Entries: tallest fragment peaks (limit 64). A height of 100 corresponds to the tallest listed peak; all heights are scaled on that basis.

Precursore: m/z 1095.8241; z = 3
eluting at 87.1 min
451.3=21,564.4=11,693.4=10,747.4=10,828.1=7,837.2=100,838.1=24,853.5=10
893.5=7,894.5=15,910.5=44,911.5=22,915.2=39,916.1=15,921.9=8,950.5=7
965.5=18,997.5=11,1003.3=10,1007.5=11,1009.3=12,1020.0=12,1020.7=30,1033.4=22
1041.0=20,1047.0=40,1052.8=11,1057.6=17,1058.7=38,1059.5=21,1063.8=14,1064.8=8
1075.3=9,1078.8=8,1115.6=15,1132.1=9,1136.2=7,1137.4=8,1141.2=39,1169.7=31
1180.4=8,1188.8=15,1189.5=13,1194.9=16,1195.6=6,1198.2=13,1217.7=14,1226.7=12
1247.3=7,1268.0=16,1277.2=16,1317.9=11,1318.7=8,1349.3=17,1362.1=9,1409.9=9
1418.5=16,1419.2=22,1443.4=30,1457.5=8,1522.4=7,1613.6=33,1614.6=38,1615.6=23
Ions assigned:
  837.2 y11^2
  910.5 y5
  915.2 y12^2
  1058.7 b17^2
  1614.6 b13 isotope
  1613.6 b13
  911.5 y5 isotope
  451.3 y1
  1057.6 y6
  1418.5 b23^2
  1268.0 y18^2
  1194.9 y17^2
  1188.8 b19^2
  1063.8 y15^2
  1020.0 y14^2
  564.4 y2
  853.5 y4
  693.4 y3
  1137.4 y16^2
  921.9 y20-H2O^3
  1457.5 b12
  1247.3 b10
  893.5 y5-NH3
Suggested sequence: [Acetyl]-MEDSMDM[Oxidation]DM[Oxidation]SPLRPQNYLFGC[Carbamidomethyl]ELK[TMTpro]
Match confidence: low
Other candidates: [Acetyl]-MEDSM[Oxidation]DMDM[Oxidation]SPLRPQNYLFGC[Carbamidomethyl]ELK[TMTpro] - very low; [Acetyl]-M[Oxidation]EDSMDMDM[Oxidation]SPLRPQNYLFGC[Carbamidomethyl]ELK[TMTpro] - very low
The fragments leave the site open.
Protein match: Nucleophosmin (NPM1, P06748); Measured neutral mass: 3284.450 Da

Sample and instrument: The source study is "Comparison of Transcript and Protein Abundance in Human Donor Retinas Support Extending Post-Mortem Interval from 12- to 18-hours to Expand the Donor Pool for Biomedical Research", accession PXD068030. Source organism: Homo sapiens. The sample: material: retina (macular punch inferior to fovea); mixed in multiplex: post-mortem interval 12 h and 18 h, 7 donors; fraction: high pH fraction 23% acetonitrile. Digestion enzyme: trypsin. The measurements used Orbitrap Eclipse as the mass spectrometer and CID for fragmentation. Fragment masses are of low resolution, good to about 0.5 m/z.